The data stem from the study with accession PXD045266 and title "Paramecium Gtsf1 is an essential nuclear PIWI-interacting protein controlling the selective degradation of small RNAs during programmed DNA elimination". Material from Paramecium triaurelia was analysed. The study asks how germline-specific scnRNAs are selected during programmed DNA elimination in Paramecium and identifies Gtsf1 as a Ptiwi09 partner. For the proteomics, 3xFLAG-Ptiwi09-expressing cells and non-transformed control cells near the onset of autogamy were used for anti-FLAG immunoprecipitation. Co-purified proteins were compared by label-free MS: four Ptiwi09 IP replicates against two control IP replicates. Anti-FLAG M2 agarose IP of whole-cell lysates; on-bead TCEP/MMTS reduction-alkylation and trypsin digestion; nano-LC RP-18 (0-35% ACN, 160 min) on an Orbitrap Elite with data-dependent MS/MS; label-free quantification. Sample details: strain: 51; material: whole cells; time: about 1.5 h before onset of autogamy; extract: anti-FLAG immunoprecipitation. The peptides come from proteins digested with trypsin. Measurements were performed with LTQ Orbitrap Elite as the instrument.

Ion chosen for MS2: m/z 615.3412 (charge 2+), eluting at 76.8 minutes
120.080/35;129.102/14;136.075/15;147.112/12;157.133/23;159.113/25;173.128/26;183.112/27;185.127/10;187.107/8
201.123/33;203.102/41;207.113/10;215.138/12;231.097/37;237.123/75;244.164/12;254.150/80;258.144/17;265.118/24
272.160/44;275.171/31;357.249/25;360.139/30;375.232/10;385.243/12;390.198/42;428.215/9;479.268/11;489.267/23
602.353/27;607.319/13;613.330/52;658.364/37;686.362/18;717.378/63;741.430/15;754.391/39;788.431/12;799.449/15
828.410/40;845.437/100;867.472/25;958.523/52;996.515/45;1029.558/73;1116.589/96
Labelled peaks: y1 +K at 147.11 | y2 +Q at 275.17 | y3 +D at 390.20 | y4 +V at 489.27 | y5 +L at 602.35 | y6 +D at 717.38 | y7 +Q at 845.44 | y8 +I at 958.52 | y9 +A at 1029.56 | y10 +S at 1116.59 | b2 +IS at 201.12 | b3 +A at 272.16 | b4 +I at 385.24 | y1-H2O at 129.10 | y2-NH3 at 258.14 | y7-NH3 at 828.41 | b2-H2O at 183.11 | b3-H2O at 254.15 | a2 at 173.13 | a3 at 244.16 | a4 at 357.25 | internal AI-CO at 157.13 | internal AI at 185.13 | internal AIQD at 428.22
Proposed sequence: ISAIQDLVDQK, 99%
PTMs: none | Theoretical neutral mass: 1228.6663 Da | Mass error: +1.2 ppm | Explained intensity: 60% | Bond coverage: 10 of 10 | Protein match: WDHD1/CFT4 second beta-propeller domain-containing protein (POCTA_138.1.T1440016, A0A8S1Y3V6) | Residues: 312-322